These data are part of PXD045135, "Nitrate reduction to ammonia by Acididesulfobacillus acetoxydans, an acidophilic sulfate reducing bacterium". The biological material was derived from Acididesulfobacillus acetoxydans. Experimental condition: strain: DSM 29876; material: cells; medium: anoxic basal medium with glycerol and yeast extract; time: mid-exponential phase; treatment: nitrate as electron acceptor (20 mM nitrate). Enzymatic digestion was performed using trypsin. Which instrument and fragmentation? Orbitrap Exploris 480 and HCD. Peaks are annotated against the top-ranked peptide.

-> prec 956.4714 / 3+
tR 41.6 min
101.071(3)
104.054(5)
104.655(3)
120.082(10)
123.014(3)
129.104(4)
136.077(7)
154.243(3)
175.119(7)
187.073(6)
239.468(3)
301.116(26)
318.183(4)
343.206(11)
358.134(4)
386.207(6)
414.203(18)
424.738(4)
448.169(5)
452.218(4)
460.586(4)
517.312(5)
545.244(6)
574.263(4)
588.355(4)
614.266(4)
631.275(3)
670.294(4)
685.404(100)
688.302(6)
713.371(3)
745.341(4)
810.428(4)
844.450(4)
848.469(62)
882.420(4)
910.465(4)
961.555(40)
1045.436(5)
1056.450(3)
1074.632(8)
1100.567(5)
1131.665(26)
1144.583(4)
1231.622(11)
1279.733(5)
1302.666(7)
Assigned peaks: {"y1 +R": 175.119, "y5": 517.312, "y6 +A": 588.355, "y7 +P": 685.404, "y7 2+": 343.206, "y8 +Y": 848.469, "y8 2+": 424.738, "y9 +L": 961.555, "y10 +L": 1074.632, "y11 +G": 1131.665, "b2 +DA": 187.073, "b3 +N": 301.116, "b4 +L": 414.203, "b5 +M": 545.244, "y17-NH3 2+": 844.450, "a4": 386.207, "internal-FGL": 318.183, "internal-PTGGNF": 574.263, "Imm-M": 104.054, "Imm-F": 120.082, "Imm-Y": 136.077}
Peptide: DANLMNGDAFGGPTGGNFGLLYPAGTIAR
Certainty: 90%
Modified residues: none; Monoisotopic mass: 2866.3708 Da; Precursor mass error: +7.5 ppm; Cleavages seen: 12 of 28; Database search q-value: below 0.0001; From protein: Phosphatidylglycerol--prolipoprotein diacylglyceryl transferase (lgt, A0A8S0VWV1); Residues whose order the peaks leave open: D1-A2, N6-F18, G25-A28